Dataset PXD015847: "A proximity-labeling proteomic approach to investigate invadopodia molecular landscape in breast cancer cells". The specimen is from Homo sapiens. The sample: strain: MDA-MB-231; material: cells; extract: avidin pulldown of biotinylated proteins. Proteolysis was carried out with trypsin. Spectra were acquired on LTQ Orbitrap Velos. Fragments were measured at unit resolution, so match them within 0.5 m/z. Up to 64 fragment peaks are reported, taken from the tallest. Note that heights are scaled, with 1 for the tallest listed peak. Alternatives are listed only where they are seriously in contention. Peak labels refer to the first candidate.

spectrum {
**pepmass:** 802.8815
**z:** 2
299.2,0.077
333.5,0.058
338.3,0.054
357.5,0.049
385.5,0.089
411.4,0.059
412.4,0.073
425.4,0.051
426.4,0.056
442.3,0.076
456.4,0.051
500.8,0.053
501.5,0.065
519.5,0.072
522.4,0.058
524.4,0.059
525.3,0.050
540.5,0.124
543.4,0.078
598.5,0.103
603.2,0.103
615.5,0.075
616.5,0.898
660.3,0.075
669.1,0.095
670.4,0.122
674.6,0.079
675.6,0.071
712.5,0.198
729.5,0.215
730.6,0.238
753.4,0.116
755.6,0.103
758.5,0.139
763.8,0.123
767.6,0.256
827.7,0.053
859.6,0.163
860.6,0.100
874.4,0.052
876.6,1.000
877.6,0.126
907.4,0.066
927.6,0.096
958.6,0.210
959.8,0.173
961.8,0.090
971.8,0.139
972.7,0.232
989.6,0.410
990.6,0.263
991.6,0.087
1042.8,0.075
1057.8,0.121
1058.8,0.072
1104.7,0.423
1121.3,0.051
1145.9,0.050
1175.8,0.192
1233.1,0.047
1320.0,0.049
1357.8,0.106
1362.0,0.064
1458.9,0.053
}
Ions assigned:
| m/z | ion |
|---|---|
| 519.5 | y5 |
| 616.5 | y6 |
| 876.6 | y8 |
| 990.6 | y9 |
| 1104.7 | y10 |
| 1175.8 | y11 |
| 615.5 | b6 |
| 729.5 | b7 |
| 989.6 | b9 |
| 1357.8 | b13 |
| 1458.9 | b14 |
| 859.6 | y8-NH3 |
| 972.7 | y9-H2O |
| 299.2 | b3-H2O |
| 412.4 | b4-H2O |
| 712.5 | b7-NH3 |
| 598.5 | b6-NH3 or y6-H2O |
| 860.6 | y8-NH3 isotope |
| 877.6 | y8 isotope |
| 991.6 | y9 isotope |
Hits: {"[Carbamidomethyl]-DGSLANNPYPGDVTK": "50%", "D[Carbamidomethyl]GSLANNPYPGDVTK": "25%"}
These differ only in where the modification sits.
Observed mass: 1603.748 Da